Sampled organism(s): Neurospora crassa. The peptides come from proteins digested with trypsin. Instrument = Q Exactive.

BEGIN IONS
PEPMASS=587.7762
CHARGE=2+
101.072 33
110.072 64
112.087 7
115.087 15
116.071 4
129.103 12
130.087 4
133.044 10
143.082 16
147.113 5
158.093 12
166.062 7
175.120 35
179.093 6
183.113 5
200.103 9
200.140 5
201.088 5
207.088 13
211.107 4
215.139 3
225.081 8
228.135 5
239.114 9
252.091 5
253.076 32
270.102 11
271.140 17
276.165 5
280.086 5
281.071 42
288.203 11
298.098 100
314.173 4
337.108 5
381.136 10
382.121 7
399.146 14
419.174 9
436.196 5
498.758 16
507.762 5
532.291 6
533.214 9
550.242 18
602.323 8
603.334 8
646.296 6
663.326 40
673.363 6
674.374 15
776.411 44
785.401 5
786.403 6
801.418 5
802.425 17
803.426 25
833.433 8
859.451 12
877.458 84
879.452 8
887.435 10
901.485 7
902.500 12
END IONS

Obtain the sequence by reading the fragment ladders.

At charge 2+, a precursor m/z of 587.7762 gives a neutral mass of 1173.538 Da.

y series from the C-terminal end, starting value H2O + H+ (19.018):
y1 175.120: +156.102 = R
y2 276.165: +101.045 = T
y3 436.196: +160.031 = C(+57.02)
y4 550.242: +114.046 = N
y5 663.326: +113.084 = L/I
y6 776.411: +113.085 = L/I
y7 877.458: +101.047 = T
From the last y ion up to MH+: 297.09 = a gap that fits C(+57.02) + H (order open)

In the b series, reading runs from the N-terminus and begins at a proton (1.007):
b2 298.098: +297.091 = a gap that fits C(+57.02) + H (order open)
b3 399.146: +101.048 = T

What the steps support is <gap 297.091>TLLNC[Carbamidomethyl]TR; they leave the rest open. Each L may be isoleucine.

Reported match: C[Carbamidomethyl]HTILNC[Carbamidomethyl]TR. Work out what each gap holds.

The gap of 297.091 is C[Carbamidomethyl]H, calculated 297.090.
Calculated mass 1173.538 Da; observed 1173.538 Da.

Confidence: 0.99
Ions assigned:
* 110.072 = imm H
* 112.087 = imm R-NH3
* 133.044 = a1
* 158.093 = y1-NH3
* 175.120 = y1
* 200.140 = int(LN-CO)
* 215.139 = int(TI)
* 228.135 = int(LN)
* 239.114 = int(HT)
* 270.102 = a2
* 276.165 = y2
* 280.086 = b2-H2O
* 298.098 = b2
* 381.136 = b3-H2O
* 399.146 = b3
* 419.174 = y3-NH3
* 436.196 = y3
* 498.758 = y8-H2O++
* 507.762 = y8++
* 533.214 = y4-NH3
* 550.242 = y4
* 646.296 = y5-NH3
* 663.326 = y5
* 776.411 = y6
* 859.451 = y7-H2O
* 877.458 = y7